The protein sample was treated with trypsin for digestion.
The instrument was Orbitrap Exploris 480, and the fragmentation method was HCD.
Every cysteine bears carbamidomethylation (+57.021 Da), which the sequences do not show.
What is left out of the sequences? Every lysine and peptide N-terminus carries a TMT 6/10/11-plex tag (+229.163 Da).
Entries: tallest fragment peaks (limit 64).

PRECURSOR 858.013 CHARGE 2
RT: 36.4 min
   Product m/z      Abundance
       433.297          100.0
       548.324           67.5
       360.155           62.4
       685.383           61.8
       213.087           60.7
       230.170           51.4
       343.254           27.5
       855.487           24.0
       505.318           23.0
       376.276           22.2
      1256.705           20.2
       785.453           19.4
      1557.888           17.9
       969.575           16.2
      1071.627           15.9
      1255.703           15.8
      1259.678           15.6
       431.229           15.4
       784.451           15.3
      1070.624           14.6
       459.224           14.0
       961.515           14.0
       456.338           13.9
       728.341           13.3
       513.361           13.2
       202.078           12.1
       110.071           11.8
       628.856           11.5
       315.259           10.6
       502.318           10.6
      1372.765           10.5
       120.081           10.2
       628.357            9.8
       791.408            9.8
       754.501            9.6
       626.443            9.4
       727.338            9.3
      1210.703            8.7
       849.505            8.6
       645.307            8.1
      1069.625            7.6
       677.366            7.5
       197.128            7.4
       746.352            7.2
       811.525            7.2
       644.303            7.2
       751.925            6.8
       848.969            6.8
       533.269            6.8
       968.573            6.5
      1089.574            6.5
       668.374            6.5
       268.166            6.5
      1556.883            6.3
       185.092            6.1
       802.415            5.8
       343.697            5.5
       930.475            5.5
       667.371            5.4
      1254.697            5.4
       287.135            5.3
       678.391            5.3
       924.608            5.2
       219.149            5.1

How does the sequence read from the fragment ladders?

Converting the precursor at m/z 858.013 (2+) to neutral mass gives 1714.011 Da.

Start at 19.018 (water plus a proton) and follow the y series from the C-terminus:
y1 376.276: +357.258 = K(+229.16)
y2 505.318: +129.042 = E
y4 677.366: +172.048 = a gap that fits D + G (order open)
y5 791.408: +114.042 = N
y7 961.515: +170.107 = a gap that fits A + V, or G + L/I (order open)
y8 1089.574: +128.059 = Q
y10 1259.678: +170.104 = a gap that fits A + V, or G + L/I (order open)
y11 1372.765: +113.087 = L/I
From: last y ion; to: whole peptide (MH+); difference: 342.25 = L/I with the terminal +229.16

b ions in order from the N-terminus, measured from a proton (1.007):
b1 343.254: +342.247 = L/I with the terminal +229.16
b2 456.338: +113.084 = L/I
b3 513.361: +57.023 = G
b4 626.443: +113.082 = L/I
b5 754.501: +128.058 = Q
b6 811.525: +57.024 = G
b7 924.608: +113.083 = L/I
b ion 1210.703: +286.095 = a gap, not read here
Final b -> MH+ less water: 486.31 = a gap that fits E + K(+229.16) (order open)

Result: LLGLQGLN[172.048]EK, incomplete where a mass is shown. L = Leu or Ile.

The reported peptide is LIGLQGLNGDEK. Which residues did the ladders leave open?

- GD: calculated 172.048, observed 172.048
The whole peptide comes to 1714.003 Da, against 1714.011 measured.

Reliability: 99%
Fragment assignments: 230.170 (tag ion), 315.259 (a1), 343.254 (b1), 376.276 (y1), 456.338 (b2), 505.318 (y2), 513.361 (b3), 626.443 (b4), 677.366 (y4), 754.501 (b5), 791.408 (y5), 811.525 (b6), 924.608 (b7), 961.515 (y7), 1089.574 (y8), 1210.703 (b10), 1259.678 (y10), 1372.765 (y11)